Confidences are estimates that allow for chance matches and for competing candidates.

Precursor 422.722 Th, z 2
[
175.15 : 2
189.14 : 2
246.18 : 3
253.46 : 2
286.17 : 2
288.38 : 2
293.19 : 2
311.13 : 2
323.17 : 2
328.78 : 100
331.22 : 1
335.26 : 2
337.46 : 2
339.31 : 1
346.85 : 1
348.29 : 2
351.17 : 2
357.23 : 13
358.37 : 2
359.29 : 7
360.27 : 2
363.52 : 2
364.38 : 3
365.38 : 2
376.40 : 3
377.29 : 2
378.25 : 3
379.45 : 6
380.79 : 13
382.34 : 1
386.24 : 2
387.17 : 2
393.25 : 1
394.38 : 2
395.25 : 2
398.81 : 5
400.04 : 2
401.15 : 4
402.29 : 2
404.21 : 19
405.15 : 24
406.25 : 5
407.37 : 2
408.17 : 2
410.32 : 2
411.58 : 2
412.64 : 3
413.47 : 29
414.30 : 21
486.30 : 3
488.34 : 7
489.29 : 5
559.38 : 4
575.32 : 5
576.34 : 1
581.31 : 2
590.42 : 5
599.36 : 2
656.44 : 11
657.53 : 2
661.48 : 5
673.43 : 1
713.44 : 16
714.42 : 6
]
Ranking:
  MGPAEIAR | firm
Mods: none | Molecular formula: C35H61N11O11S | Matched intensity: 53% | Cleavages seen: 7 of 7 | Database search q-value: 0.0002 | Source protein: A-type ATP synthase subunit C (atpC, Q48330) | Organism: Haloferax volcanii
Assigned peaks: 175.15: y1, 189.14: b2, 246.18: y2, 286.17: b3, 328.78: y6^2, 357.23: b4, 358.37: b4 M+1, 359.29: y3, 360.27: y3 M+1, 413.47: parent-H2O^2, 486.30: b5, 488.34: y4, 559.38: y5, 656.44: y6, 657.53: y6 M+1, 713.44: y7, 714.42: y7 M+1

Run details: Organism(s): Haloferax volcanii. The sample: strain: H66; genotype: wild type; material: cells; extract: cytosolic fraction; medium: Hv-Ca medium with uracil; time: exponential phase (OD650 0.6-0.74). Proteins were subjected to digestion with trypsin. Tandem mass spectra were obtained on LTQ Orbitrap Velos by means of CID fragmentation. Fragment m/z values are accurate only to about 0.5.